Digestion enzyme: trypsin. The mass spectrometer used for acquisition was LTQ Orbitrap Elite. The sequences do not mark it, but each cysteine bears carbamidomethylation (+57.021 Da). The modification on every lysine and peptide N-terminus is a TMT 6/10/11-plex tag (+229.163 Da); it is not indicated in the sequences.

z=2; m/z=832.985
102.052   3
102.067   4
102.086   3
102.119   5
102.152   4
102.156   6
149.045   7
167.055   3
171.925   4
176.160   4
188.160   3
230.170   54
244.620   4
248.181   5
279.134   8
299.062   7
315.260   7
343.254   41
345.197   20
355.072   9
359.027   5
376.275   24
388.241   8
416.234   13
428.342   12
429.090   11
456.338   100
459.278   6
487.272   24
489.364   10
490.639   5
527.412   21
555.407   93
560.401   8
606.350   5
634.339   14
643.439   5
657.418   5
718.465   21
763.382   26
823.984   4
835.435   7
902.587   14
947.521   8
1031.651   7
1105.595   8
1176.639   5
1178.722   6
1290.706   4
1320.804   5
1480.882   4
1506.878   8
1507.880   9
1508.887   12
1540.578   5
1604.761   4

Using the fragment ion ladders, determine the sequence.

Given a precursor m/z of 832.985 and a charge of 2+, the neutral mass equals 1663.955 Da.

The y series goes from the C-terminus, and its starting value is water plus a proton (19.018):
y1 376.275: +357.257 = K(+229.16)
y2 489.364: +113.089 = L/I
y3 560.401: +71.037 = A
y5 718.465: +158.064 = possibly A + S, or G + T
y7 902.587: +184.122 = possibly A + L/I
Step from the last y ion to MH+: 762.38 = a stretch that the mass alone does not identify

b ions, from the N-terminus, starting at a proton (1.007):
b1 345.197: +344.190 = D with the terminal +229.16
b2 416.234: +71.037 = A
b3 487.272: +71.038 = A
b4 634.339: +147.067 = F
b5 763.382: +129.043 = E

Partial sequence: DAAFE[gap 184.122][gap 158.064]ALK. Each L may be isoleucine.

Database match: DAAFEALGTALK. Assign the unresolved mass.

The gap of 184.122 is AL, calculated 184.121.
The gap of 158.064 is GT, calculated 158.069.
Calculated mass 1663.955 Da; observed 1663.955 Da.

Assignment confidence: 0.99
Peak annotations: 376.275: y1+, 489.364: y2+, 560.401: y3+, 718.465: y5+, 902.587: y7+, 345.197: b1+, 416.234: b2+, 487.272: b3+, 634.339: b4+, 763.382: b5+, 643.439: y4-H2O+, 388.241: a2+, 459.278: a3+, 823.984: parent-H2O++, 230.170: tag ion